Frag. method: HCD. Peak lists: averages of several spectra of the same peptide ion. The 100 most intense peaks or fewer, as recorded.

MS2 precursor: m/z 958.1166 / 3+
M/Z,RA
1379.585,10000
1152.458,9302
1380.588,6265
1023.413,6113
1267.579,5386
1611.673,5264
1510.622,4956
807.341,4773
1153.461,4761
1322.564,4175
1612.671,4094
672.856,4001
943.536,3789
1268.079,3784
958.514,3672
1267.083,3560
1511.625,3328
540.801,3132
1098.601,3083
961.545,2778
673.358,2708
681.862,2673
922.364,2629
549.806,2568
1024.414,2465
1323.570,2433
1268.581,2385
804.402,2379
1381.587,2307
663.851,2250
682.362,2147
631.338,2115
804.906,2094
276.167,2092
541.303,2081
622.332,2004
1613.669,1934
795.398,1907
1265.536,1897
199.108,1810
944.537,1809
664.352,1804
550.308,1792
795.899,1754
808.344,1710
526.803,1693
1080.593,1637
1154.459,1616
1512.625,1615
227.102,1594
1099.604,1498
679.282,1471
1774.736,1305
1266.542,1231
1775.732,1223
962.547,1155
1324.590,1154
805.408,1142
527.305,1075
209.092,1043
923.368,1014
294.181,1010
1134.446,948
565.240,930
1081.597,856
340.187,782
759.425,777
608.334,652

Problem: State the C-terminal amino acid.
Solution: Residue: arginine (R).

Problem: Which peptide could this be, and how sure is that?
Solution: EPIPVRPTAHYTMGGIETDQNC(+57.02)ETR (prob. 0.99)

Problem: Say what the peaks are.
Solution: {"1379.585": "y(12)", "1152.458": "y(9)", "1380.588": "y(12) M+1", "1023.413": "y(8)", "1267.579": "y(22)++ M+1", "1611.673": "y(14)", "1510.622": "y(13)", "807.341": "y(6)", "1153.461": "y(9) M+1", "1322.564": "y(11)", "1612.671": "y(14) M+1", "672.856": "b(12)-H2O++", "943.536": "b(9)-H2O", "1268.079": "y(22)++ M+2", "1267.083": "y(22)++", "1511.625": "y(13) M+1", "540.801": "b(10)-H2O++", "1098.601": "b(10)", "961.545": "b(9)", "673.358": "b(12)-H2O++ M+1", "681.862": "b(12)++", "922.364": "y(7)", "549.806": "b(10)++", "1024.414": "y(8) M+1", "1323.570": "y(11) M+1", "1268.581": "y(22)++ M+3", "804.402": "b(15)++", "1381.587": "y(12) M+2", "682.362": "b(12)++ M+1", "631.338": "b(11)++", "804.906": "b(15)++ M+1", "276.167": "y(2)", "541.303": "b(10)-H2O++ M+1", "622.332": "b(11)-H2O++", "1613.669": "y(14) M+2", "795.398": "b(15)-H2O++", "1265.536": "y(10)", "199.108": "a(2)", "944.537": "b(9)-H2O M+1", "550.308": "b(10)++ M+1", "795.899": "b(15)-H2O++ M+1", "808.344": "y(6) M+1", "1080.593": "b(10)-H2O", "1154.459": "y(9) M+2", "1512.625": "y(13) M+2", "227.102": "b(2)", "1099.604": "b(10) M+1", "679.282": "y(5)", "1774.736": "y(15)", "1266.542": "y(10) M+1", "1775.732": "y(15) M+1", "962.547": "b(9) M+1", "1324.590": "y(11) M+2", "805.408": "b(15)++ M+2", "209.092": "b(2)-H2O", "923.368": "y(7) M+1", "1134.446": "y(9)-H2O", "565.240": "y(4)", "1081.597": "b(10)-H2O M+1", "340.187": "b(3)"}

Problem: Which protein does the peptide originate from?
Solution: Fumarate reductase flavoprotein subunit (frdA, P00363), residues 347 to 371.

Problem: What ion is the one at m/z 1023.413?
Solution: The peak at m/z 1023.413 belongs to y(8), i.e. the last 8 residues (TDQNCETR), charge 1+.

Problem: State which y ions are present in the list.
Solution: y2, y4, y5, y6, y7, y8, y9, y10, y11, y12, y13, y14, y15 and y22.